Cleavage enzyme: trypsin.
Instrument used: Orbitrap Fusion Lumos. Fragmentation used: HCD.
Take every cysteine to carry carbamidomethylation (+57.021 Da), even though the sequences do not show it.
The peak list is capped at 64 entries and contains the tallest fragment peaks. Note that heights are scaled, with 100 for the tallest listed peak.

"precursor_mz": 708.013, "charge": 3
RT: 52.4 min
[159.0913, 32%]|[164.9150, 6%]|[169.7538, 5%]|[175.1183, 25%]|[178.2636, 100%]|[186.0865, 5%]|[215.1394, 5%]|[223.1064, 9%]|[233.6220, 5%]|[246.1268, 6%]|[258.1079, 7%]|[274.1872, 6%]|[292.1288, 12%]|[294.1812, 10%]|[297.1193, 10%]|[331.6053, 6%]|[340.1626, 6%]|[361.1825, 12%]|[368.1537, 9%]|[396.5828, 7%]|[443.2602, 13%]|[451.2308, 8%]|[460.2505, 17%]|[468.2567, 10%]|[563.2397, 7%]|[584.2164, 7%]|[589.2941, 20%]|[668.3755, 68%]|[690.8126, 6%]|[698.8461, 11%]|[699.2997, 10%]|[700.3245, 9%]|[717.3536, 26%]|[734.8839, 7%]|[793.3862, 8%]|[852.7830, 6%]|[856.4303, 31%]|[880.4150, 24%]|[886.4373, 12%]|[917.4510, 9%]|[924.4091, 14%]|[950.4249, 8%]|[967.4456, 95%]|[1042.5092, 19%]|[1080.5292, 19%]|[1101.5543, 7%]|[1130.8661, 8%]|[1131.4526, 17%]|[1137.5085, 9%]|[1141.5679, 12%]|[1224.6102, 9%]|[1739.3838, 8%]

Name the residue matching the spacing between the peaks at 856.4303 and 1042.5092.
The difference is 186.0789, which corresponds to tryptophan (W), residue mass 186.0793.

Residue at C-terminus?
R, arginine.

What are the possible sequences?
KPNQPYQWLSYQEVADR
Confidence in the match: 99%

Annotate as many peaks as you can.
y1 at 175.12; y3 at 361.18; y4 at 460.25; y5 at 589.29; y6 at 717.35; y7 at 880.42; y8 at 967.45; y9 at 1080.53; b4 at 468.26; b7 at 856.43; b8 at 1042.51; y6-NH3 at 700.32; y8-NH3 at 950.42; b4-NH3 at 451.23; b10-H2O at 1224.61; internal QE at 258.11; internal YQ at 292.13; internal PNQ at 340.16; imm W at 159.09

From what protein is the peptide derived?
Long-chain-fatty-acid--CoA ligase (ACSL6, A0A8I5NS62, Papio anubis), residues 143 to 159.

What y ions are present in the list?
y1, y3, y4, y5, y6, y7, y8 and y9.

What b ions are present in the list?
b4, b7 and b8.

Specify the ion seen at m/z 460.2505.
mz=460.2505; ion=y4; description=the last 4 residues (VADR), charge 1+